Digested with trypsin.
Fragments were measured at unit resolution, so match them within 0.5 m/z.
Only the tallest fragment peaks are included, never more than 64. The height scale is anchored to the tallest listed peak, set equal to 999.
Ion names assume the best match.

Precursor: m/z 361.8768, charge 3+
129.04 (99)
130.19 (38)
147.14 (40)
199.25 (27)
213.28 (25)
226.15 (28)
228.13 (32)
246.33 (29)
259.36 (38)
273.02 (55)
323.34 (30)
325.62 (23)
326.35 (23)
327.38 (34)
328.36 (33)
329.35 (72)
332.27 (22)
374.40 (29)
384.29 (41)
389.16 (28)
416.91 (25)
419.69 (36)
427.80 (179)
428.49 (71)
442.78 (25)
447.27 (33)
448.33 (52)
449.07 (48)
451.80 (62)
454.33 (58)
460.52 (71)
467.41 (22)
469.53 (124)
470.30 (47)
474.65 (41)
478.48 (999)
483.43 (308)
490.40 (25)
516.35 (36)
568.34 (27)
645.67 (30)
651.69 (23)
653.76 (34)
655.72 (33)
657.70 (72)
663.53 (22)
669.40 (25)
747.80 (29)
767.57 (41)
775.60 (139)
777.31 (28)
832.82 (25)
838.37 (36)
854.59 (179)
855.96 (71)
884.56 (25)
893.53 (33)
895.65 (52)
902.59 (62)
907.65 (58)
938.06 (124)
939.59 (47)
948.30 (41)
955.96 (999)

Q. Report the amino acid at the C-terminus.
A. Lysine, K.

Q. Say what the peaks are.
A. {"147.14": "y1", "516.35": "y5", "767.57": "y8", "384.29": "y8^2", "854.59": "y9", "427.80": "y9^2", "478.48": "y10^2", "568.34": "b6", "129.04": "y1-H2O", "469.53": "b10^2 or y10-H2O^2"}

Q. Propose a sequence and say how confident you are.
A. KTSGPPKGPSK
Posterior probability: 98%
Close rivals: none close

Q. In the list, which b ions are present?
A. b6.